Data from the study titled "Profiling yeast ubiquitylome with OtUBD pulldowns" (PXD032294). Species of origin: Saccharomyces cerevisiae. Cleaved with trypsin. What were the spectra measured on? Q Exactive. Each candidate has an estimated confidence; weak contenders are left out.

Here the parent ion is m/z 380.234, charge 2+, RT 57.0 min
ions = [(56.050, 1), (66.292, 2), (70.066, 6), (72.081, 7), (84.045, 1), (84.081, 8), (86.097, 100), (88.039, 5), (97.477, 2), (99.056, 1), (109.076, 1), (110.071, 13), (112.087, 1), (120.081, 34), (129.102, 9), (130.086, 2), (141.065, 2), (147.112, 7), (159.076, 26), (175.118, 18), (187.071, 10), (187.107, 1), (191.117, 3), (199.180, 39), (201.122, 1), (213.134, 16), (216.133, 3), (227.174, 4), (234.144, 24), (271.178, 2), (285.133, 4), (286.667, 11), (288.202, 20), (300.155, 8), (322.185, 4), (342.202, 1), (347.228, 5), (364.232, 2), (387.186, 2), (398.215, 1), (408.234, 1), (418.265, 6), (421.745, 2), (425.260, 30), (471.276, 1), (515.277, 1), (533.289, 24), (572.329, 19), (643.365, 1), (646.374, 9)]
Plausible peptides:
- ILDAISK 65%
- LIDAISK 35%
Peak identities (first sequence): {"147.112": "y1", "234.144": "y2", "347.228": "y3", "418.265": "y4", "533.289": "y5", "646.374": "y6", "227.174": "b2", "342.202": "b3", "129.102": "y1-H2O", "130.086": "y1-NH3", "216.133": "y2-H2O", "201.122": "y4-NH3^2+", "515.277": "y5-H2O", "199.180": "a2", "159.076": "internal DA-CO", "187.071": "internal DA", "300.155": "internal LDA", "387.186": "internal DAIS", "84.081": "imm K-NH3", "86.097": "imm L/I", "88.039": "imm D"}